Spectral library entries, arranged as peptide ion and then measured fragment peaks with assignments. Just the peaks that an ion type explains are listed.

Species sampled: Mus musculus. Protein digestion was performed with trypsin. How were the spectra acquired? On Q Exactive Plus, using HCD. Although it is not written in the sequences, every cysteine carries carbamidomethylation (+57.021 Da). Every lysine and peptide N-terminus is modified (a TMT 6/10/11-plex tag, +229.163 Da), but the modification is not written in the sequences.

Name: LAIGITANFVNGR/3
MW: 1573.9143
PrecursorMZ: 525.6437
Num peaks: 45
112.087 41 imm R-NH3
120.081 367 imm F
145.097 138 int(TA-CO)
155.081 23 int(TA-H2O)
158.092 82 y1-NH3
173.091 84 int(TA)
175.118 201 y1
186.087 55 int(AN)
197.128 29 int(IT-H2O)
215.113 42 y2-NH3
215.138 35 int(IT)
230.169 306 tag ion
232.139 180 y2
234.123 89 int(NF-CO)
254.149 97 int(GIT-H2O)
262.117 63 int(NF)
269.123 34 int(TAN-H2O)
272.159 25 int(GIT)
287.134 34 int(TAN)
315.258 112 a1
329.155 92 y3-NH3
333.155 33 int(ANF)
343.253 202 b1
346.182 198 y3
361.185 41 int(NFV)
386.295 67 a2
414.289 495 b2
428.224 34 y4-NH3
445.250 273 y4
499.379 59 a3
527.373 295 b3
575.292 22 y5-NH3
584.394 999 b4
592.318 162 y5
669.484 105 a5
689.334 86 y6-NH3
697.480 229 b5
706.360 247 y6
760.369 64 y7-NH3
777.396 112 y7
780.516 100 b6-H2O
798.525 70 b6
861.416 36 y8-NH3
878.441 86 y8
983.598 24 b8
Chance of being right: 99%

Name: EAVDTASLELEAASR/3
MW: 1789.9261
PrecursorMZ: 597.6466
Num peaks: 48
102.055 262 imm E
112.087 51 imm R-NH3
141.065 69 int(AS-H2O)
155.081 97 int(TA-H2O)
158.092 213 y1-NH3
159.076 88 int(AS)
173.091 91 int(TA)
173.128 368 int(SL-CO)
175.118 655 y1
183.076 59 int(EA-H2O)
183.112 49 int(SL-H2O)
201.086 205 int(EA)
201.122 287 int(SL)
215.138 260 int(LE-CO)
225.122 97 int(LE-H2O)
230.169 382 tag ion
243.133 308 int(LE)
245.123 212 y2-NH3
262.150 190 y2
312.153 71 int(SLE-H2O)
314.168 110 int(LEA)
316.160 81 y3-NH3
330.164 72 int(SLE)
333.186 200 y3
354.164 68 int(ELE-H2O)
359.211 243 b1
372.174 51 int(ELE)
387.196 54 y4-NH3
402.252 69 a2
404.223 599 y4
430.247 452 b2
501.321 64 a3
515.254 94 y5-H2O
529.316 427 b3
533.265 541 y5
644.342 999 b4
646.351 600 y6
727.378 279 b5-H2O
745.388 420 b5
757.381 113 y7-H2O
775.389 463 y7
798.415 49 b6-H2O
816.424 231 b6
875.462 49 a7
885.446 554 b7-H2O
888.470 125 y8
903.457 257 b7
975.505 164 y9
Chance of being right: 99%

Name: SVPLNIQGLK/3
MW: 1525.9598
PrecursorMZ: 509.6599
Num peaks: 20
101.071 81 imm Q
230.169 813 tag ion
289.206 79 a1
317.201 304 b1
325.185 112 int(PLN)
376.274 764 y1
388.274 155 a2
398.259 56 b2-H2O
416.269 999 b2
489.358 217 y2
513.322 75 b3
546.379 668 y3
598.409 94 a4
626.405 301 b4
656.428 47 y4-H2O
657.410 182 y4-NH3
674.438 149 y4
712.453 88 a5
740.447 589 b5
853.529 36 b6
Chance of being right: 99%